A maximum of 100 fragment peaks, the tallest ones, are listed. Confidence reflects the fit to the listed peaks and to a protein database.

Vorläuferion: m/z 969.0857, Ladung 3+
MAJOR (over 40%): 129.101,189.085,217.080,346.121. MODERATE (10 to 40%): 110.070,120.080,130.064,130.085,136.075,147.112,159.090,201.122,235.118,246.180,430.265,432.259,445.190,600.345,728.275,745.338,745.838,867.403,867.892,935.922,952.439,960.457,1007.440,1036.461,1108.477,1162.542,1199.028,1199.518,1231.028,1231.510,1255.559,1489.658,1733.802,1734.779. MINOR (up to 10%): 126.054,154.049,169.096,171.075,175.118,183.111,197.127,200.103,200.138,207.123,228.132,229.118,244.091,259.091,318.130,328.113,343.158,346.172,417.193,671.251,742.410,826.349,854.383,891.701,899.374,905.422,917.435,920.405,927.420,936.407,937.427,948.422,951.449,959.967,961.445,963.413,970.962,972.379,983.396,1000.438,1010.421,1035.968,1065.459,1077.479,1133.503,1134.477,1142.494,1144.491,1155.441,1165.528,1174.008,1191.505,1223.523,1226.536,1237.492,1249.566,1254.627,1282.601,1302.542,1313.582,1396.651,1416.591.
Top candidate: SEEVNEM[Oxidation]AEHPFPHFTSC[Carbamidomethyl]C[Carbamidomethyl]PAWVK
Chance of being right: 0.99
Modified residues: oxidation on M7, carbamidomethylation on C18 and carbamidomethylation on C19
Elemental formula: C127H181N33O40S3
Calculated mass: 2904.2306 Da
Backbone bonds with an ion: 17 of 23
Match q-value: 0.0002
Measured neutral mass: 2904.235 Da
Residues the ladder does not order: S1-E2, E6-M7, P11-F12, P13-H14, P20-A21
Assigned peaks:
m/z 147.112: y(1) +K
m/z 246.180: y(2) +V
m/z 432.259: y(3) +W
m/z 600.345: y(5) +PA
m/z 920.405: y(7) +C[Carbamidomethyl]C[Carbamidomethyl]
m/z 1007.440: y(8) +S
m/z 1108.477: y(9) +T
m/z 1255.559: y(10) +F
m/z 1489.658: y(12) +PH
m/z 745.338: y(12)²⁺
m/z 1733.802: y(14) +PF
m/z 867.403: y(14)²⁺
m/z 935.922: y(15)²⁺ +H
m/z 1000.438: y(16)²⁺ +E
m/z 1035.968: y(17)²⁺ +A
m/z 1174.008: y(19)²⁺ +EM[Oxidation]
m/z 1231.028: y(20)²⁺ +N
m/z 217.080: b(2) +SE
m/z 346.121: b(3) +E
m/z 445.190: b(4) +V
m/z 1416.591: b(12)
m/z 899.374: b(15)²⁺ +PHF
m/z 1237.492: b(21)²⁺
m/z 129.101: y(1)-H2O
m/z 130.085: y(1)-NH3
m/z 927.420: y(15)-NH3²⁺
m/z 1199.028: y(20)-CH4SO²⁺
m/z 328.113: b(3)-H2O
m/z 671.251: b(6)-NH3
m/z 1155.441: b(10)-NH3
m/z 189.085: a(2)
m/z 318.130: a(3)
m/z 417.193: a(4)
m/z 963.413: prec-NH3³⁺
m/z 169.096: int. PA
m/z 201.122: int. EV-CO
m/z 207.123: int. HP-CO
m/z 229.118: int. EV
m/z 235.118: int. HP
m/z 244.091: int. NE
m/z 259.091: int. EE
m/z 343.158: int. EVN
m/z 110.070: immonium H
m/z 120.080: immonium F
m/z 159.090: immonium W
m/z 745.838: y(12)²⁺ M+1
m/z 1036.461: y(17)²⁺ M+1

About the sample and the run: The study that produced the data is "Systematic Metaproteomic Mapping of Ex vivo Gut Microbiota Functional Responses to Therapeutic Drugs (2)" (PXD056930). Conditions of this sample: organism: human gut metagenome; material: feces (ex vivo cultured gut microbiota). Cleavage enzyme: trypsin. Instrument: Orbitrap Exploris 480; fragmentation: HCD.